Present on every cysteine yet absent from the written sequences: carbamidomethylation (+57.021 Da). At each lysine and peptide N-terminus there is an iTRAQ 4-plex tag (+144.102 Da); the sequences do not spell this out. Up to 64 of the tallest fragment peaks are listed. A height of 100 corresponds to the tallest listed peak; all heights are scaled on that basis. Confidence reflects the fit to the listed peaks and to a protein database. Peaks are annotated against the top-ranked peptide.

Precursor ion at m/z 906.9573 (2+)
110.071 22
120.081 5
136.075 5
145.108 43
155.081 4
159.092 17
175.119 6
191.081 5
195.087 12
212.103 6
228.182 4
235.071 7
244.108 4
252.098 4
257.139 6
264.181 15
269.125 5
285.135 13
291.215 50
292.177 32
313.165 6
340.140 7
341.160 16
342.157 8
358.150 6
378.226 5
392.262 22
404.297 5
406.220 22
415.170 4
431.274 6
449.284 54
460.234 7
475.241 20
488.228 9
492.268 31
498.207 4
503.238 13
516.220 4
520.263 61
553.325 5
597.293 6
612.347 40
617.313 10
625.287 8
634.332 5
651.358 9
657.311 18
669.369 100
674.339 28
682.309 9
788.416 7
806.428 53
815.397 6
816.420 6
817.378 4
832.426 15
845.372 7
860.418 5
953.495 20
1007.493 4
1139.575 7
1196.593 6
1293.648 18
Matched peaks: y1 +K = 291.215, y2 +T = 392.262, y3 +G = 449.284, y4 +Y = 612.347, y5 +G = 669.369, y6 +H = 806.428, y7 +F = 953.495, y8 +W = 1139.575, y9 +G = 1196.593, y10 +P = 1293.648, b1 +F = 292.177, b2 +N = 406.220, b3 +N = 520.263, b4 +P = 617.313, b5 +G = 674.339, b6 +W = 860.418, b7 +F = 1007.493, y3-H2O = 431.274, y5-H2O = 651.358, y6-H2O = 788.416, b3-NH3 = 503.238, b5-NH3 = 657.311, a1 = 264.181, a2 = 378.226, a3 = 492.268, a6 = 832.426, internal PG = 155.081, internal HG = 195.087, internal NP = 212.103, internal GW = 244.108, internal FH-CO = 257.139, internal NPG = 269.125, internal FH = 285.135, internal PGW = 341.160, internal FHG = 342.157, internal HGY = 358.150, internal HGYG = 415.170, internal PGWF = 488.228, internal PGWFH = 625.287, internal PGWFHG = 682.309, H immonium = 110.071, F immonium = 120.081, Y immonium = 136.075, W immonium = 159.092, tag ion = 145.108
Possible identities:
1. FNNPGWFHGYGTK | 99%
Chemical formula: C81[13C]6H117N21[15N]2O20 | Precursor mass error: +0.7 ppm | Bond coverage: 12 of 12 | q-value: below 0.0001 | Species: Mus musculus | Precursor neutral mass: 1811.900 Da

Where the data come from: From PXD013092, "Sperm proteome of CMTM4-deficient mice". This sample is of Mus musculus origin. Recorded for this sample: material: sperm; itraq mix: Cmtm4 knockout and wild type. The peptides result from digestion with trypsin. Acquisition was done on Q Exactive.